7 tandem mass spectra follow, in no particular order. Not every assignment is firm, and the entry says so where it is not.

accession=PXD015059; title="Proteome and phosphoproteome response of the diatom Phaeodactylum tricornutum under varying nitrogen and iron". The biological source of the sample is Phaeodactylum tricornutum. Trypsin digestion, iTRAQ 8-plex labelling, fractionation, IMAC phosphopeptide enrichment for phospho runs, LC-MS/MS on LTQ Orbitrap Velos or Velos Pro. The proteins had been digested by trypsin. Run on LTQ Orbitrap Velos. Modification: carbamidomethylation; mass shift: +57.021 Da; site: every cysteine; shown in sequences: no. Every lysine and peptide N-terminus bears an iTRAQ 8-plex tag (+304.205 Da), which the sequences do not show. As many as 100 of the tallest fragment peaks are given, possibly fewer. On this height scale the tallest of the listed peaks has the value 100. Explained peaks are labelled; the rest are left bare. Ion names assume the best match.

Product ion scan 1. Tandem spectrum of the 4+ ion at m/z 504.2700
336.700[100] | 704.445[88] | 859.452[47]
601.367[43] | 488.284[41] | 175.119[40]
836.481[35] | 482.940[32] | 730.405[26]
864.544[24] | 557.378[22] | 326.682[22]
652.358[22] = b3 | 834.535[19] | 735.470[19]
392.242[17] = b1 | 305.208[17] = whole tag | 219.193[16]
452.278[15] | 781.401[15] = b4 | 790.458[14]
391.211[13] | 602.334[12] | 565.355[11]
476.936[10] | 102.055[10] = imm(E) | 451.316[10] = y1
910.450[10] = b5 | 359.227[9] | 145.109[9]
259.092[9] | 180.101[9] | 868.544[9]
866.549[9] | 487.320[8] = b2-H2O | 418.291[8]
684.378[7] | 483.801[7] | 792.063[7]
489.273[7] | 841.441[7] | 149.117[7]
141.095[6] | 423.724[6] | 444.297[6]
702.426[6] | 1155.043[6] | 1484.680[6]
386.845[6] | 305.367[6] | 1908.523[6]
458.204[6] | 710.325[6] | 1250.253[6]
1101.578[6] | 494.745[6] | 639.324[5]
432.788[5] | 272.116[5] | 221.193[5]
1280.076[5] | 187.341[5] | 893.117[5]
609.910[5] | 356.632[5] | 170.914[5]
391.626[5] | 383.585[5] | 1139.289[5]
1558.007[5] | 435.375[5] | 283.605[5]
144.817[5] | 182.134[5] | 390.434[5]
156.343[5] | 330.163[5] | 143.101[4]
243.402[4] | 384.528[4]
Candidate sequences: {"SLM(+15.99)EEMLVM(+15.99)YK": "25%", "SLM(+15.99)EEM(+15.99)LVMYK": "15%"}
Neutral mass: 2013.051 Da

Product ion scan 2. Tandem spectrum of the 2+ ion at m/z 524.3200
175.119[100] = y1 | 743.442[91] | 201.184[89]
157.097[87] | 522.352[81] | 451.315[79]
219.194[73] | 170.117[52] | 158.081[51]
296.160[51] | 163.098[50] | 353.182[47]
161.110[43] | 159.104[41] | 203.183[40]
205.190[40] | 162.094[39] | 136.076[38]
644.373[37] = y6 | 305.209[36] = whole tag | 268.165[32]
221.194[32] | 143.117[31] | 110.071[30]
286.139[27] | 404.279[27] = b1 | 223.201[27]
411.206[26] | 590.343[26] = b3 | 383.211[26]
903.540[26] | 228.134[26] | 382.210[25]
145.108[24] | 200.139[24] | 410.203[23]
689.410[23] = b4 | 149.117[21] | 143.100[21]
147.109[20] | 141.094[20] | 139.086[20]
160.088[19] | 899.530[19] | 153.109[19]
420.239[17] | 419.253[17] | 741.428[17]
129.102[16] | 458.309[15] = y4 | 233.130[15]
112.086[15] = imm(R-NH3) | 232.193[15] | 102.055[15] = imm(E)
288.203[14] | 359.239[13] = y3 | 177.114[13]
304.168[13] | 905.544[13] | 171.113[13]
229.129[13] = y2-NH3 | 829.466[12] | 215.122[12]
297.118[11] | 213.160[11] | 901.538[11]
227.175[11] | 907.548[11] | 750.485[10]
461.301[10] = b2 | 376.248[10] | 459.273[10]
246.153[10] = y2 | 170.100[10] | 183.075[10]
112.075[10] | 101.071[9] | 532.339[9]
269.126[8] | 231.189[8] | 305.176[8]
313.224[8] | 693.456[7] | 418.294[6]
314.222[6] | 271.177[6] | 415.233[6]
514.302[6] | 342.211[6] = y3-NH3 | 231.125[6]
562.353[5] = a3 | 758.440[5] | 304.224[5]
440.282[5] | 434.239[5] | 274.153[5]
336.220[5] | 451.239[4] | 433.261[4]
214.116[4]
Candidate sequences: {"VGEVIAR": "80%"}
Neutral mass: 1046.625 Da

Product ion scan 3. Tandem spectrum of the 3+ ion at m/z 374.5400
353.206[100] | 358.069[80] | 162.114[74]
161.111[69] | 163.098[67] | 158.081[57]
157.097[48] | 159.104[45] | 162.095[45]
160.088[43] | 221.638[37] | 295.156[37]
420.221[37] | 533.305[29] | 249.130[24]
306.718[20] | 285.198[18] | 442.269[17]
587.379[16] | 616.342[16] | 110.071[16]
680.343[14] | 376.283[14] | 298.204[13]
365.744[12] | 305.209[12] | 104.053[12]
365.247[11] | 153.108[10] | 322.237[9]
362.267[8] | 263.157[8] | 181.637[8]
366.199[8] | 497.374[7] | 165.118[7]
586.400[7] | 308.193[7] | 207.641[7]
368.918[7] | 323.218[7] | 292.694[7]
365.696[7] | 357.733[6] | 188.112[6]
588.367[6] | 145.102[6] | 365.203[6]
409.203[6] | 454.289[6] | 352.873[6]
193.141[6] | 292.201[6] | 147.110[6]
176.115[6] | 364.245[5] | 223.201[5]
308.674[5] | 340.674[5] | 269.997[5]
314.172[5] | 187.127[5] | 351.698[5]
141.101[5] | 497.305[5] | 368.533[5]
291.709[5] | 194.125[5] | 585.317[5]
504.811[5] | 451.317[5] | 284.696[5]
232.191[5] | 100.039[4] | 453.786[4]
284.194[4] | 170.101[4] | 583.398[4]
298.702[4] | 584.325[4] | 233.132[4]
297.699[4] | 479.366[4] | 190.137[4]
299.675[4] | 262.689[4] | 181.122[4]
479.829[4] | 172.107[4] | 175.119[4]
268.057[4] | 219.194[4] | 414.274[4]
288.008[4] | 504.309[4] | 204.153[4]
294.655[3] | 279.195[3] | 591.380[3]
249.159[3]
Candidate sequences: unknown
Neutral mass: 1120.598 Da

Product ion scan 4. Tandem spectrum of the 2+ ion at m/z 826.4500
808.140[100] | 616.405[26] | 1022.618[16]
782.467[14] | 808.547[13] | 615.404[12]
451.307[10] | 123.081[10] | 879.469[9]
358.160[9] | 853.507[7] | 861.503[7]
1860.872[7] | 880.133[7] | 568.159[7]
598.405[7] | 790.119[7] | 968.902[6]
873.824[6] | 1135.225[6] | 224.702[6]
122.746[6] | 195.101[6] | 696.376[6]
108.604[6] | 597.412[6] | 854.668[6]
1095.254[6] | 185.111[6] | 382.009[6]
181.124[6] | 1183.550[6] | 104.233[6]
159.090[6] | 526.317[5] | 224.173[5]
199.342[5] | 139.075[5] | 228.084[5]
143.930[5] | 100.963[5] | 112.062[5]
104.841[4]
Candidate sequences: none found
Neutral mass: 1650.885 Da

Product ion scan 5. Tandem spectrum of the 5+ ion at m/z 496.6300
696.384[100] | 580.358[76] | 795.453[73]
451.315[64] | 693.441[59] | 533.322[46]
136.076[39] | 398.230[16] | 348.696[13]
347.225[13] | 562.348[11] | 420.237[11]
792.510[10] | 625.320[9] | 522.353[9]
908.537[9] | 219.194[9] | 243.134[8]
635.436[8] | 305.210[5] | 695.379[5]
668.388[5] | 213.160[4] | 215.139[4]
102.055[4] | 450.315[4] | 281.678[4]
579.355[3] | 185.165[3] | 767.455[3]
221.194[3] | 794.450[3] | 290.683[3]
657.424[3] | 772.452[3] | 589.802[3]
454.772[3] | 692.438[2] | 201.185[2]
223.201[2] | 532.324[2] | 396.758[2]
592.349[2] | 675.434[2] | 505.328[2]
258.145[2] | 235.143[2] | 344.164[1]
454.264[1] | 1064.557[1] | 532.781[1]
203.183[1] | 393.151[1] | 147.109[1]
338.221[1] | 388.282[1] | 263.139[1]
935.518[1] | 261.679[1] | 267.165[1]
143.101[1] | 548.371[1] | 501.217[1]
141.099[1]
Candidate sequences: unidentified
Neutral mass: 2478.114 Da

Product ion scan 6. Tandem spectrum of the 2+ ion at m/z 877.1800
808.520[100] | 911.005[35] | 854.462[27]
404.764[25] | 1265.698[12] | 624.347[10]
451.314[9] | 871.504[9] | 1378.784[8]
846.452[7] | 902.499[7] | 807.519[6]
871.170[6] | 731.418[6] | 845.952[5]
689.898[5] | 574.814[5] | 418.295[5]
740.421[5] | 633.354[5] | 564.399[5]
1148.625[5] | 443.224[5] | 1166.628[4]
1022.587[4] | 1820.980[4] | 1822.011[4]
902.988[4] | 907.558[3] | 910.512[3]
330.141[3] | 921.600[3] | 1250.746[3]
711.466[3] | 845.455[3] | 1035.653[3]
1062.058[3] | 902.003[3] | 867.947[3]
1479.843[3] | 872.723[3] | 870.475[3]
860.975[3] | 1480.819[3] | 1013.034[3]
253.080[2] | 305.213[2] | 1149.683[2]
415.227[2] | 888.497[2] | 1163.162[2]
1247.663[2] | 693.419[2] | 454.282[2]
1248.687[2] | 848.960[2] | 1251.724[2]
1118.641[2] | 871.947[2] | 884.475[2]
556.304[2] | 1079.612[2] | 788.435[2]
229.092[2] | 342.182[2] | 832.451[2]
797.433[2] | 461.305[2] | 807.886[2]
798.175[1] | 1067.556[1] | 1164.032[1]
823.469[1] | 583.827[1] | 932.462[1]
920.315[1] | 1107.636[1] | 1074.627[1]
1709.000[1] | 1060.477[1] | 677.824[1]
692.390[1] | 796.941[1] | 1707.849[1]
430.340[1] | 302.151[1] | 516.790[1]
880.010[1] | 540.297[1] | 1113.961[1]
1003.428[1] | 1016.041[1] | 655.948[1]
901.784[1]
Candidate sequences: unassigned
Neutral mass: 1752.345 Da

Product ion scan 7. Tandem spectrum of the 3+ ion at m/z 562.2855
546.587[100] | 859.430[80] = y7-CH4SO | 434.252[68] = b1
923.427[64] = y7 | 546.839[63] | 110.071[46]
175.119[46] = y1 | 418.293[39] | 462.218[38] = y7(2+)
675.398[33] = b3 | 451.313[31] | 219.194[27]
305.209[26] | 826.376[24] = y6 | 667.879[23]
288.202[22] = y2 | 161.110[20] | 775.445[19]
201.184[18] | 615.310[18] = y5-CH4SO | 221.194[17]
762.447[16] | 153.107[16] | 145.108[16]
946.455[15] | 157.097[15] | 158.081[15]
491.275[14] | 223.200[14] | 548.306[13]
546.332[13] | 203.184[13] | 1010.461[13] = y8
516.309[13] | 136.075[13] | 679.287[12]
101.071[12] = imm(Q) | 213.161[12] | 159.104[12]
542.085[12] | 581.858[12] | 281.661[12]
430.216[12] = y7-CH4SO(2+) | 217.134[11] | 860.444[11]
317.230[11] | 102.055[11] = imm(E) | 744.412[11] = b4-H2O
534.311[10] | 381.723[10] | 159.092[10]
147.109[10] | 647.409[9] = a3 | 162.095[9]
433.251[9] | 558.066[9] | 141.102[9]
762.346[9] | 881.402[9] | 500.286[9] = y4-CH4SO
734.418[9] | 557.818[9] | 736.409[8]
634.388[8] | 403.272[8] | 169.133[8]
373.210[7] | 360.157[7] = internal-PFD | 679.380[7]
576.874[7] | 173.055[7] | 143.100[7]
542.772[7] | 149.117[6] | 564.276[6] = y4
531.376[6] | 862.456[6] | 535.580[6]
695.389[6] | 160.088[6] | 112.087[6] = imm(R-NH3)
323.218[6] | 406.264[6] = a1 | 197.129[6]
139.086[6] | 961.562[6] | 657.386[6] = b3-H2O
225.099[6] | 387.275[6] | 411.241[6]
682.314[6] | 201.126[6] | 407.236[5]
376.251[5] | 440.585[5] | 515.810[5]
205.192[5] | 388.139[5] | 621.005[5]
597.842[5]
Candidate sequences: {"EQLSPFDM(+15.99)ELR": "85%"}
Modifications: oxidation on M8
Chemical formula: C66[13C]7H117N18[15N]O24S
Mass error: -5.8 ppm
Explained intensity: 33%
Bonds covered: 7 of 10
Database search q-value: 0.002
Protein match: Conserved oligomeric Golgi complex subunit 3 C-terminal domain-containing protein (PTTT1_LOCUS27978, A0A8J9S911)
Neutral mass: 1683.835 Da